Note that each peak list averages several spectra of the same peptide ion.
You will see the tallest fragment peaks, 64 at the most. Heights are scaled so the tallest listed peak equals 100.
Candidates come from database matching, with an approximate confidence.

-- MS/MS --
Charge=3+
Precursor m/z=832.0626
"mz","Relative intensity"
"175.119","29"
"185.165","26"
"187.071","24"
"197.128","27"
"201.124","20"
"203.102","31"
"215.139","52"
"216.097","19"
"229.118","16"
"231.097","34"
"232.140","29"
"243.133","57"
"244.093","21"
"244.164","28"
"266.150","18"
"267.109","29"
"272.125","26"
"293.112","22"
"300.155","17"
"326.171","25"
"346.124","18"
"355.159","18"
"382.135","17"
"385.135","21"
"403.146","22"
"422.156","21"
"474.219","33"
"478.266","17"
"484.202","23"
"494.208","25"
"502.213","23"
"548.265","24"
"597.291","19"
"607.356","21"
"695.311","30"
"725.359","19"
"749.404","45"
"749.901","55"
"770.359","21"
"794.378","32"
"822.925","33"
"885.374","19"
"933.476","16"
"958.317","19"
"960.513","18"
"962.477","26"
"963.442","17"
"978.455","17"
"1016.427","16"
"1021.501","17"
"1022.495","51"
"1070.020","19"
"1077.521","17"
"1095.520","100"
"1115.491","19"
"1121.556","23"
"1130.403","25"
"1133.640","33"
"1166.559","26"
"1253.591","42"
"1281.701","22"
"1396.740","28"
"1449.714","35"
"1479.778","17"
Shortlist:
* TEDGVLVDESPVSAPLDYLHGHGS - 0.90
Molecular formula: C108H164N28O40
Calculated monoisotopic mass: 2493.1660 Da
Intensity explained: 33%
Cleavages seen: 10 of 23
Protein's organism: Escherichia coli
Assignments: a2 at 203.102; b2 at 231.097; internal-DGV at 272.125; internal-PLD at 326.171; b3 at 346.124; b4-H2O at 385.135; b4 at 403.146; a5 at 474.219; b5-H2O at 484.202; y5 at 494.208; b5 at 502.213; y10²⁺ at 548.265; b6-H2O at 597.291; y14²⁺ at 725.359; y7 at 770.359; y10 at 1095.520; y11 at 1166.559; y12 at 1253.591; y14 at 1449.714

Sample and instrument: The sample was taken from Escherichia coli. Fragmentation by HCD.